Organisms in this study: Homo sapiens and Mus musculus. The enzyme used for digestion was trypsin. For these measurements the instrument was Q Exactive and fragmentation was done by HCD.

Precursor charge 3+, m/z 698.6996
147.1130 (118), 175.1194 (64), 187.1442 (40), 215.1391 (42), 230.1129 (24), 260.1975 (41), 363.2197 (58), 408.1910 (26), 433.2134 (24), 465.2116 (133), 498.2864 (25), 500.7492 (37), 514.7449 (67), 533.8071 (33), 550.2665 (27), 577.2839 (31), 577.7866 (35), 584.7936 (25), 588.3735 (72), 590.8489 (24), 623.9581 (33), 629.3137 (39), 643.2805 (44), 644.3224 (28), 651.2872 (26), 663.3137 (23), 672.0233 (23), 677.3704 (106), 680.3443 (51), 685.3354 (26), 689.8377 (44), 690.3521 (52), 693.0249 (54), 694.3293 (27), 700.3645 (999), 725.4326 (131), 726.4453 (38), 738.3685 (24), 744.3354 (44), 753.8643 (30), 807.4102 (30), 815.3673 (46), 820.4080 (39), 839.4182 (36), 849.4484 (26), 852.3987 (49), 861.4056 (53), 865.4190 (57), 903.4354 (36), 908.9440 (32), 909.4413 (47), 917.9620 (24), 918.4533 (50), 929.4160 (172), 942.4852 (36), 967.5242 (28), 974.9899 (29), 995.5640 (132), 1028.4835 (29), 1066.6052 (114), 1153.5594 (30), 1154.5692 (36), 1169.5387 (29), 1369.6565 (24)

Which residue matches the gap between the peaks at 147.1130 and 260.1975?
The spacing comes out at 113.0845. That corresponds to leucine or isoleucine (L/I), residue mass 113.0841.

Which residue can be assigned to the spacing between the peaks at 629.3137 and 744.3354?
Here the gap is 115.0217, a match for aspartate (D) with its residue mass of 115.0269.

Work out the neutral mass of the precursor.
2093.077 Da, where the mass equals 3 times (m/z − 1.00728).

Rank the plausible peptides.
#1 IM(ox)RPDDANVAGNVHGGTILK: 99%

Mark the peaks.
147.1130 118 y1
175.1194 64 n/a
187.1442 40 y3^2+
215.1391 42 internal TI
230.1129 24 n/a
260.1975 41 y2
363.2197 58 y7^2+
408.1910 26 b7^2+
433.2134 24 n/a
465.2116 133 b8^2+
498.2864 25 y10^2+
500.7492 37 n/a
514.7449 67 b9^2+
533.8071 33 y11^2+
550.2665 27 b10^2+
577.2839 31 n/a
577.7866 35 n/a
584.7936 25 n/a
588.3735 72 y6
590.8489 24 n/a
623.9581 33 n/a
629.3137 39 b5
643.2805 44 n/a
644.3224 28 n/a
651.2872 26 n/a
663.3137 23 n/a
672.0233 23 n/a
677.3704 106 p-CH4SO^3+
680.3443 51 n/a
685.3354 26 b13^2+
689.8377 44 n/a
690.3521 52 n/a
693.0249 54 p-NH3^3+
694.3293 27 n/a
700.3645 999 n/a
725.4326 131 y7
726.4453 38 n/a
738.3685 24 n/a
744.3354 44 b6
753.8643 30 b14^2+
807.4102 30 n/a
815.3673 46 b7
820.4080 39 n/a
839.4182 36 n/a
849.4484 26 n/a
852.3987 49 b17-H2O^2+
861.4056 53 b17^2+
865.4190 57 b8-CH4SO
903.4354 36 n/a
908.9440 32 b18-H2O^2+
909.4413 47 b18-NH3^2+
917.9620 24 n/a
918.4533 50 n/a
929.4160 172 b8
942.4852 36 n/a
967.5242 28 n/a
974.9899 29 n/a
995.5640 132 y10
1028.4835 29 b9
1066.6052 114 y11
1153.5594 30 n/a
1154.5692 36 n/a
1169.5387 29 n/a
1369.6565 24 b13

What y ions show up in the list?
y1, y2, y3, y6, y7, y10 and y11.

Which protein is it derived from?
Cytosolic acyl coenzyme A thioester hydrolase (ACOT7, O00154, Homo sapiens), residues 59 to 78; number of other genes with the same peptide: 1.

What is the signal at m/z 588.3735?
The m/z 588.3735 peak is y6, meaning the last 6 residues (GGTILK), charge 1+.